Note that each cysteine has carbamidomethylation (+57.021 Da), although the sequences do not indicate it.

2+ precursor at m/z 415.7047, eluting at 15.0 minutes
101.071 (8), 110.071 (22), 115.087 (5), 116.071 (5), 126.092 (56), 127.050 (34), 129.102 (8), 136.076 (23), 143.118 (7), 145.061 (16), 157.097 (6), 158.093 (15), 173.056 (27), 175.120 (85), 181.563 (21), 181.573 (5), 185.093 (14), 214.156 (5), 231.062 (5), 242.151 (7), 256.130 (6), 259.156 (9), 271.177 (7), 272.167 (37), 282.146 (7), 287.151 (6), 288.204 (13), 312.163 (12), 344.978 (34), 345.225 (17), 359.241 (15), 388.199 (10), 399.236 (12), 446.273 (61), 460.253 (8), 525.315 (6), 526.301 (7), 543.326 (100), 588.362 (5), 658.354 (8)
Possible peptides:
1. GDDPSALR (prob. 0.99)
Mods: none | Formula: C33H55N11O14 | Calculated monoisotopic mass: 829.3930 Da | Backbone bonds with an ion: 6 of 7 | Source protein: Suppressor of glycerol defect protein 1 (SGD1, Q06132) | Taxon: Saccharomyces cerevisiae | Observed mass: 829.395 Da
Peak assignments:
- y5, 543.33
- y1, 175.12
- y4, 446.27
- y5^2, 272.17
- b2, 173.06
- a2, 145.06
- y3, 359.24
- y1-17, 158.09
- internal-PS, 185.09
- y2, 288.20
- y6, 658.35
- y5-17, 526.30
- y2-17, 271.18
- internal-PSA, 256.13
- y5-18, 525.32
- internal-PS-28, 157.10
- internal-DD, 231.06

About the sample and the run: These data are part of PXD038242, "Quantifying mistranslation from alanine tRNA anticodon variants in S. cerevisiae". The sample was obtained from Saccharomyces cerevisiae. Sample details: material: cells; medium: medium lacking leucine and uracil. The protein sample was treated with trypsin for digestion. MS2 spectra: HCD, acquired on Orbitrap Eclipse.